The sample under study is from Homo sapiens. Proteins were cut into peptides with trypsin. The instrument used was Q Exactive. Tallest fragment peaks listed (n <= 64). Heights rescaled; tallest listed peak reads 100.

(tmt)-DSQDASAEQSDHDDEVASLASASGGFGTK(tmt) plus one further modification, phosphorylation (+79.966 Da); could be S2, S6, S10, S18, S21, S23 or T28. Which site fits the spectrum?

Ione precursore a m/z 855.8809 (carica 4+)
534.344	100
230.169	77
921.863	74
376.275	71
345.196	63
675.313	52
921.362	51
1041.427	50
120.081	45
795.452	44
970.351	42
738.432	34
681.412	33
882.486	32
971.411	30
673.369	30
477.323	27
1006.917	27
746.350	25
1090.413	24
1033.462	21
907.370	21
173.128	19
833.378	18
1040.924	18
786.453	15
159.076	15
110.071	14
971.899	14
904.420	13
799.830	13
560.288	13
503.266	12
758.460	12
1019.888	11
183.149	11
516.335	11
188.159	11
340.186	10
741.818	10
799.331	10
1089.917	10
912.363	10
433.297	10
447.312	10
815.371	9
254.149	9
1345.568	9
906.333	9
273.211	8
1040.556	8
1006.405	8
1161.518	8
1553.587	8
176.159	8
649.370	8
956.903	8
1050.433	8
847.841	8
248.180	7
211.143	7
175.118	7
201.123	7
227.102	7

It is on S10, making the peptide (tmt)-DSQDASAEQS(ph)DHDDEVASLASASGGFGTK(tmt). When tested against b6 at 833.378, b7 at 904.420 and b8 at 1033.462, the placement at S10 holds and the placement at S6 does not. Ion evidence (b4 at 675.313, b5 at 746.350 and b8 at 1033.462) fits S10, not S2. The evidence from b15++ at 970.351 and b16++ at 1019.888 fits S10 and not S18.

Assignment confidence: high
Peak annotations: 110.071 (imm H); 120.081 (imm F); 159.076 (internal AS); 173.128 (internal SL-CO); 201.123 (internal SL); 230.169 (whole tag); 345.196 (b1); 376.275 (y1); 477.323 (y2); 516.335 (y3-H2O); 534.344 (y3); 560.288 (b3); 675.313 (b4); 681.412 (y4); 738.432 (y5); 741.818 (b12-H3PO4++); 746.350 (b5); 795.452 (y6); 799.331 (b13-H3PO4++); 799.830 (b13-H3PO4++ isotope); 815.371 (b6-H2O); 833.378 (b6); 882.486 (y7); 904.420 (b7); 921.362 (b15-H3PO4++); 921.863 (b15-H3PO4++ isotope); 970.351 (b15++); 1019.888 (b16++); 1033.462 (b8); 1040.556 (y9); 1089.917 (b18-H2O++); 1090.413 (b18-NH3++); 1161.518 (b9); 1345.568 (b11-H3PO4)